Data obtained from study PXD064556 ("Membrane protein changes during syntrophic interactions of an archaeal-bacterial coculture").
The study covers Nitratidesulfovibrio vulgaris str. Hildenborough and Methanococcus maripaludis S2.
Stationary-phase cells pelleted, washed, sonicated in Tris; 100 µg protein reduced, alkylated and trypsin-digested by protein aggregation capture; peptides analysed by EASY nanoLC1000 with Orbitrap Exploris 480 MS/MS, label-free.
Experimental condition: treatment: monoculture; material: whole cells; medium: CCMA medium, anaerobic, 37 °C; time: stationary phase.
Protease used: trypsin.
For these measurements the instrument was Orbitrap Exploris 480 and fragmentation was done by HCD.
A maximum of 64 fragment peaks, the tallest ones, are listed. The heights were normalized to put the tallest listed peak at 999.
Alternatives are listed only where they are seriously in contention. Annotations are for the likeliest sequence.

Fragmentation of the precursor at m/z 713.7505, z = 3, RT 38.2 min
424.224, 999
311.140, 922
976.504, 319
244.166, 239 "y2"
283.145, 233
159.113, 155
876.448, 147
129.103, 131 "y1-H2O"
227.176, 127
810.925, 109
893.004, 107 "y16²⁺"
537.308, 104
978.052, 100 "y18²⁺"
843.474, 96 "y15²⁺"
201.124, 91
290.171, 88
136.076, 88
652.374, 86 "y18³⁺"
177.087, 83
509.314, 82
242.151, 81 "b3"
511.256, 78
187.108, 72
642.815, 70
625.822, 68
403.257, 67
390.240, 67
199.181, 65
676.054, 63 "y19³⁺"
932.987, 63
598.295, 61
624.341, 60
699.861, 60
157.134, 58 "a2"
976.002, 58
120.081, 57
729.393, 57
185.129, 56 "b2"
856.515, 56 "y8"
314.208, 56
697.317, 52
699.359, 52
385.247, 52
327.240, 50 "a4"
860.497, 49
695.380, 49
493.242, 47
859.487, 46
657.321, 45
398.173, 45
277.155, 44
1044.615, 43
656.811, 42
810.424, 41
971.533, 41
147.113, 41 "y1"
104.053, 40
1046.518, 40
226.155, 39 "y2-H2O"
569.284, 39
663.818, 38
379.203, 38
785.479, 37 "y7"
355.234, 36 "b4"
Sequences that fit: {"LAGLVSKEEVEKALLDSIPK": "45%", "LAGIVSKEEVEKALLDSIPK": "45%"}
Neutral mass: 2138.230 Da